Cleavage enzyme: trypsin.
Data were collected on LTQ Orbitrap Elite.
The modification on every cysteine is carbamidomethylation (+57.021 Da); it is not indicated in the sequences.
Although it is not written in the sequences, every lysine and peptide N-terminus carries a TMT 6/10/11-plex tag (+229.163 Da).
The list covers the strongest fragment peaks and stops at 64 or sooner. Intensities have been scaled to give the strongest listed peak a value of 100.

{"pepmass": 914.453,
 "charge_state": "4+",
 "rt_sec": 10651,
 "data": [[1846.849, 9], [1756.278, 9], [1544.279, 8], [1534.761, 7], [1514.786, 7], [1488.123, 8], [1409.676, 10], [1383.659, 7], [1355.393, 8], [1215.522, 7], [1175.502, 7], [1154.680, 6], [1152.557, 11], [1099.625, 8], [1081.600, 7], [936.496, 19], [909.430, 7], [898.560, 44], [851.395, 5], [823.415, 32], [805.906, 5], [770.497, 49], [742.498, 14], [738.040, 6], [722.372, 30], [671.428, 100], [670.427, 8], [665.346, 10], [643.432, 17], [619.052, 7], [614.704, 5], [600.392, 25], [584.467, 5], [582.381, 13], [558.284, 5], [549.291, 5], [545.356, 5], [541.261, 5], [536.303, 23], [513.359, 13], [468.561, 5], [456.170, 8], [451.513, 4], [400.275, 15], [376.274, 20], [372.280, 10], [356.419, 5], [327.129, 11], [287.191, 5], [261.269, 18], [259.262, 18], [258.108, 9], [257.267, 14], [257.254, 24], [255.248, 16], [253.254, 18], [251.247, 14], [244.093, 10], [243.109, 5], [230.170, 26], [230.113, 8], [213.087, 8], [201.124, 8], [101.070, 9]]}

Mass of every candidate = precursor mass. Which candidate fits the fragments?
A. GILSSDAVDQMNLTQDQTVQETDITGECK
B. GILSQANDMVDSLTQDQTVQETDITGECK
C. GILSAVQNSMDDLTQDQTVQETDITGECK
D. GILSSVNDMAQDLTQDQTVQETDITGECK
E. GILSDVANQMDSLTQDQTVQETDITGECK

Choice C (GILSAVQNSMDDLTQDQTVQETDITGECK).

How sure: 99%
Annotated peaks:
| m/z | ion |
|---|---|
| 101.070 | imm Q |
| 201.124 | LS internal |
| 230.113 | TQ internal |
| 230.170 | whole tag |
| 243.109 | QN internal |
| 244.093 | QD internal |
| 258.108 | QE internal |
| 287.191 | b1 |
| 372.280 | a2 |
| 376.274 | y1 |
| 400.275 | b2 |
| 513.359 | b3 |
| 536.303 | y2 |
| 582.381 | b4-H2O |
| 600.392 | b4 |
| 643.432 | a5 |
| 665.346 | y3 |
| 671.428 | b5 |
| 722.372 | y4 |
| 742.498 | a6 |
| 770.497 | b6 |
| 823.415 | y5 |
| 898.560 | b7 |
| 936.496 | y6 |
| 1099.625 | b9 |
| 1152.557 | y8 |
| 1409.676 | y10 |